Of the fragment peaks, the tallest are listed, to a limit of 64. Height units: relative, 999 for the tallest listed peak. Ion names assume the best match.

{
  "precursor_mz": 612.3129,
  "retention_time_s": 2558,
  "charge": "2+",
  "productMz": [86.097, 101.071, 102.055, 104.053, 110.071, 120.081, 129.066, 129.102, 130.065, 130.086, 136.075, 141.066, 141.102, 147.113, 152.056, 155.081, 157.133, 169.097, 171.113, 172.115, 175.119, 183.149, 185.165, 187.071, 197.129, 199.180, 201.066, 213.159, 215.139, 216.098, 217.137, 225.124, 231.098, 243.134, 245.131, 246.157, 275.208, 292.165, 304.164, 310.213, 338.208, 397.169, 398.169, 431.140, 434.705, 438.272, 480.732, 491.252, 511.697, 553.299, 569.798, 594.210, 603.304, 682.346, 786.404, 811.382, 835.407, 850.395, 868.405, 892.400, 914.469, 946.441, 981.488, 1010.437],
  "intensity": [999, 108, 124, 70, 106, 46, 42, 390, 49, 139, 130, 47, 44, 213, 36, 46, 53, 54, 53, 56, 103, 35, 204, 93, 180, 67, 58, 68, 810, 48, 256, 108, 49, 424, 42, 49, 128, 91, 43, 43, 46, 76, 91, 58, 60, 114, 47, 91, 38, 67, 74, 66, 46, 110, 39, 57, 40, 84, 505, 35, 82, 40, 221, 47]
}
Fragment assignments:
imm L/I: 86.10
a2+: 215.14
y7+: 868.41
b2+: 243.13
y1-H2O+: 129.10
y8+: 981.49
y1+: 147.11
y1-NH3+: 130.09
imm Y: 136.08
y2+: 275.21
a1+: 102.06
y3+: 438.27
y5+: 682.35
b2-H2O+: 225.12
internal-GE: 187.07
internal-YK: 292.17
y8++: 491.25
y7-H2O+: 850.40
y4+: 553.30
y7++: 434.71
internal-GEED: 431.14
y6+: 811.38
internal-IG: 171.11
b3-H2O+: 338.21
parent-H2O++: 603.30
Best match: ELIGEEDYKK - 0.99
Mods: none | Formula: C54H86N12O20 | Calculated mass: 1222.6081 Da | Share of listed intensity explained: 66% | Bonds covered: 8 of 9 | Species: Caenorhabditis elegans | Neutral mass: 1222.611 Da | Residues whose order the peaks leave open: E1-L2

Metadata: Species listed for the study: Caenorhabditis elegans and Homo sapiens. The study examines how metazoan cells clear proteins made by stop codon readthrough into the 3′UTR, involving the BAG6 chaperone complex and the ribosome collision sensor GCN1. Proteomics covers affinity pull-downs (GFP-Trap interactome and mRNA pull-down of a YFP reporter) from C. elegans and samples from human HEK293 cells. Protease for the digest: trypsin. The mass spectrometer used was Q Exactive HF, with HCD as the fragmentation method.